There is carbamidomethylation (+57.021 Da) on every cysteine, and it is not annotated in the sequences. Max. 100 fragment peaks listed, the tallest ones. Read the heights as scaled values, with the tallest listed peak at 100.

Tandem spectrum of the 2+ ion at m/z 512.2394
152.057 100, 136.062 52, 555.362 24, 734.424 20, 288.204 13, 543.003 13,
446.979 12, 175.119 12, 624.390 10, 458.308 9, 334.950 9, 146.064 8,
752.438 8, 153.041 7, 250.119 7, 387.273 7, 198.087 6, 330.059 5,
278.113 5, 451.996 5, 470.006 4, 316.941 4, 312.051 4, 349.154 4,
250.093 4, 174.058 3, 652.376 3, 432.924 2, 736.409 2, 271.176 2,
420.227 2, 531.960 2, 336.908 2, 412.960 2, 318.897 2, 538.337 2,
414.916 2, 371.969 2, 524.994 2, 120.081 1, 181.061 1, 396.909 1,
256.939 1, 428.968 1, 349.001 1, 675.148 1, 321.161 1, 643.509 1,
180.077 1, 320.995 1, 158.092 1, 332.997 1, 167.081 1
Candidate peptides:
* (+42.01)-MQS(+79.97)PAVLR: 99%
Precursor error: +2.2 ppm | Protein: HCLS1-binding protein 3 (Hs1bp3, Q3TC93) | Protein positions: 1-8 | Species: Mus musculus | Measured neutral mass: 1022.464 Da
Interpreted peaks: a1 146.064; y1-NH3 158.092; b1 174.058; y1 175.119; y2-NH3 271.176; y2 288.204; y3 387.273; y4 458.308; y5-NH3 538.337; y5 555.362; y6-H3PO4 624.390; y7-H3PO4 752.438

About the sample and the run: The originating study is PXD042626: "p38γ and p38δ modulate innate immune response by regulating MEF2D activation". Organism(s): Mus musculus. Proteins were digested with trypsin. Acquired on Q Exactive HF.